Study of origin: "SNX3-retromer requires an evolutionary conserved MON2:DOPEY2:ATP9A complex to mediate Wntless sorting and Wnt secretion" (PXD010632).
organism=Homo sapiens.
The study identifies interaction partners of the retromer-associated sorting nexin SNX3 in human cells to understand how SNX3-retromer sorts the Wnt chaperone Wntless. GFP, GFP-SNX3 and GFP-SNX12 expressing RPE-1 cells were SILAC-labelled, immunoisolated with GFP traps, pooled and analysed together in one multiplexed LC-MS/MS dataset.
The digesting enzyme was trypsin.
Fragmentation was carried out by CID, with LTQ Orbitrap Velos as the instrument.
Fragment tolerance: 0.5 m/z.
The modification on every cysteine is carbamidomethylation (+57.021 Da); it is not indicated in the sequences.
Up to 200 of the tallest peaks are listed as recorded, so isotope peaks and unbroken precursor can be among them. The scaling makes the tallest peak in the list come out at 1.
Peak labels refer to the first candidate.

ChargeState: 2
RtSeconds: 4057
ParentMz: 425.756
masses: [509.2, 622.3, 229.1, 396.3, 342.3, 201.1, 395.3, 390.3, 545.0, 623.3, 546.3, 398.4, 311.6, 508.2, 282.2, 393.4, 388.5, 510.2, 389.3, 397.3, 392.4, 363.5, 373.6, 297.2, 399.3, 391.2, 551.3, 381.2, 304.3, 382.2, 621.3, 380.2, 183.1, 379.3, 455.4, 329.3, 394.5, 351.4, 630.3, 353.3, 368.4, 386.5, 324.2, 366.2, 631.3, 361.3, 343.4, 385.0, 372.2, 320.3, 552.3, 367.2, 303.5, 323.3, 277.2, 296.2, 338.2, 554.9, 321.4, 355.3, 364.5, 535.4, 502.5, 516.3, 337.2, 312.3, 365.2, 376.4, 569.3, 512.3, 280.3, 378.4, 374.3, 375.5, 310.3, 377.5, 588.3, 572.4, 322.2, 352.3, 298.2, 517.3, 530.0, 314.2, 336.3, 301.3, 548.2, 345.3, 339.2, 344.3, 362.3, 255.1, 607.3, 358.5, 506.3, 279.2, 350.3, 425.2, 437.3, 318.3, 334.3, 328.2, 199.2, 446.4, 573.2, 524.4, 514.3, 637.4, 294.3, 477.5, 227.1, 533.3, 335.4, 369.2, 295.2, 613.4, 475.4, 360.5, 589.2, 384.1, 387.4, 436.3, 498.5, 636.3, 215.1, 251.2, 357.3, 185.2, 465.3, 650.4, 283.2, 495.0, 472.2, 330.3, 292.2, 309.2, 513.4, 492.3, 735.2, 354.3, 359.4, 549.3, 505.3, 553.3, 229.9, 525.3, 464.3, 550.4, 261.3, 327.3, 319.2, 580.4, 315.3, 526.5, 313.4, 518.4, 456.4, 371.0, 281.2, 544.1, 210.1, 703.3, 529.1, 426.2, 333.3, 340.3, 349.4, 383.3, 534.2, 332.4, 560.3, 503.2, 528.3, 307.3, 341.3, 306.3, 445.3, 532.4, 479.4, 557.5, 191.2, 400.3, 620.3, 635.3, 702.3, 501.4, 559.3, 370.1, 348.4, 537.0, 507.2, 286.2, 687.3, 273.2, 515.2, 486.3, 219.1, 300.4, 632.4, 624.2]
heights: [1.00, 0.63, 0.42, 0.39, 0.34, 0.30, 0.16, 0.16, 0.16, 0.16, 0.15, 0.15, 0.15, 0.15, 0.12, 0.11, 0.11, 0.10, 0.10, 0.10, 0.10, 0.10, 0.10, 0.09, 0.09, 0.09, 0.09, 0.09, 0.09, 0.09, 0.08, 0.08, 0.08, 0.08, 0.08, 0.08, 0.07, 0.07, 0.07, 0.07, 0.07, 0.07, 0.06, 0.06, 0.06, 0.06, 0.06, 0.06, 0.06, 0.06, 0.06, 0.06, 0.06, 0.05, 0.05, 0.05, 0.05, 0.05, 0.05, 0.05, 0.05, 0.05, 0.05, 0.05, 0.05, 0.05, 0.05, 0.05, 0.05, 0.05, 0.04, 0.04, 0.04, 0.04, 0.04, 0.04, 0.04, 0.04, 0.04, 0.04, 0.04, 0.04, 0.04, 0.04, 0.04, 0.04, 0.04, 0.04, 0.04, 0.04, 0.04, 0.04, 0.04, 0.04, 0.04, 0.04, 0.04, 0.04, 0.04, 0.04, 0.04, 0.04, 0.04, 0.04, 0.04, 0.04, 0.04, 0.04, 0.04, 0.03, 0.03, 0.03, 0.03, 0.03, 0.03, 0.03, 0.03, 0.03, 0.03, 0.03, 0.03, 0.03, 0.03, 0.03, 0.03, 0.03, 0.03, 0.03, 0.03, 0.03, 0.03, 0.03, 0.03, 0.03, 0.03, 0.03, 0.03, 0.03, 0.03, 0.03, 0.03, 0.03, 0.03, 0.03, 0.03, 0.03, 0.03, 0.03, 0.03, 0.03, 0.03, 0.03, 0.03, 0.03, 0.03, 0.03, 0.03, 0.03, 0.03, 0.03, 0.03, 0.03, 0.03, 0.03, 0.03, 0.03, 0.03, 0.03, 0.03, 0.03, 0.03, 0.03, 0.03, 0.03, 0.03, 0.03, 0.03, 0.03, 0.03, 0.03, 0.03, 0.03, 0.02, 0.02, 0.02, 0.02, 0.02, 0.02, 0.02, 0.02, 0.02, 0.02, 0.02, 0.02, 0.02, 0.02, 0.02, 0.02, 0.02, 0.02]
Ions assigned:
y1	185.2
a2	201.1
b2	229.1
y2	282.2
b3	342.3
y3	396.3
y3 M+1	397.3
b4	455.4
b4 M+1	456.4
y4	509.2
y4 M+1	510.2
b5-18	551.3
y5	622.3
y5 M+1	623.3
Ranked matches:
1. DLILNPR[+10.0083] 0.98
Mods: a heavy SILAC label on R7
Elemental formula: C31[13C]6H65N7[15N]4O11
Matched intensity: 31%
Bonds covered: 5 of 6
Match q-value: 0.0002
Protein match: Splicing factor 3B subunit 3 (SF3B3, Q15393)
Residues: 912-918
Species: Homo sapiens
Neutral mass: 849.497 Da